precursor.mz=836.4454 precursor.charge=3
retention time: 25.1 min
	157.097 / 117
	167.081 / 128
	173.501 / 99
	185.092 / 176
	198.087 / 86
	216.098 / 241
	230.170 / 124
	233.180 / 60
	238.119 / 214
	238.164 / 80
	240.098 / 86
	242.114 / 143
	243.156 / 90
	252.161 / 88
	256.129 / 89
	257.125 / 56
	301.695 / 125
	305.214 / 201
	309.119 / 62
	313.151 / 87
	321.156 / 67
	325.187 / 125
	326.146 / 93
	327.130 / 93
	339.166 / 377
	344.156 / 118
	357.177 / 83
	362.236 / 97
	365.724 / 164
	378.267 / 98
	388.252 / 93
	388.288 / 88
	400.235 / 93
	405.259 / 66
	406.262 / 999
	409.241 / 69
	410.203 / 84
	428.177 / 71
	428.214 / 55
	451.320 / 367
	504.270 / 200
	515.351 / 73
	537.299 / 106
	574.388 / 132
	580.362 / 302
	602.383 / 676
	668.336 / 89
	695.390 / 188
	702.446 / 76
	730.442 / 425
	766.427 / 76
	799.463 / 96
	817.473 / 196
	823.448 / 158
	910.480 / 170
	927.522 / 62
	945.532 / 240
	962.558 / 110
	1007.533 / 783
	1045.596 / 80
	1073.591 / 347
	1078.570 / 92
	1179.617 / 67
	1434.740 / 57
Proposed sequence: (tmtpro)-TPVQSQQPSATAPSGADEK(tmtpro)
Confidence: very strong, 99%
Could also be: nothing close
PTMs: a TMTpro tag on the N-terminus and a TMTpro tag on K19
Mass error: -0.7 ppm
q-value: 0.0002
Source protein: 26S proteasome non-ATPase regulatory subunit 2 (Psmd2, Q4FZT9)
Position in protein: 9-27
Neutral mass: 2506.314 Da
Residues the ladder does not order: P2-V3, P8-A10
Peak assignments: 451.320 is y1, 580.362 is y2, 695.390 is y3, 766.427 is y4, 823.448 is y5, 910.480 is y6, 1007.533 is y7, 504.270 is y7^2, 1078.570 is y8, 1179.617 is y9, 1434.740 is y12, 406.262 is b1, 602.383 is b3, 730.442 is b4, 817.473 is b5, 945.532 is b6, 1073.591 is b7, 799.463 is b5-18, 927.522 is b6-18, 378.267 is a1, 574.388 is a3, 702.446 is a4, 1045.596 is a7, 157.097 is int. PS-28, 167.081 is int. PS-18, 185.092 is int. PS, 198.087 is int. QS-18, 216.098 is int. QS, 238.119 is int. PSA-18, 242.114 is int. PSG, 256.129 is int. PSA, 257.125 is int. QQ, 313.151 is int. QPS, 325.187 is int. PVQ, 326.146 is int. QSQ-18, 344.156 is int. QSQ, 357.177 is int. PSAT, 428.177 is int. PSGAD, 428.214 is int. PSATA, 668.336 is int. PVQSQQ, 305.214 is tag ion

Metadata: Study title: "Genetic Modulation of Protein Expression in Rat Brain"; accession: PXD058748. Species of origin: Rattus norvegicus. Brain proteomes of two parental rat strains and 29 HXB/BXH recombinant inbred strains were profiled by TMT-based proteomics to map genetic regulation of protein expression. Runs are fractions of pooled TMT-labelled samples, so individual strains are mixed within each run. The protease used was trypsin. Instrument: Orbitrap Fusion (fragmentation by HCD).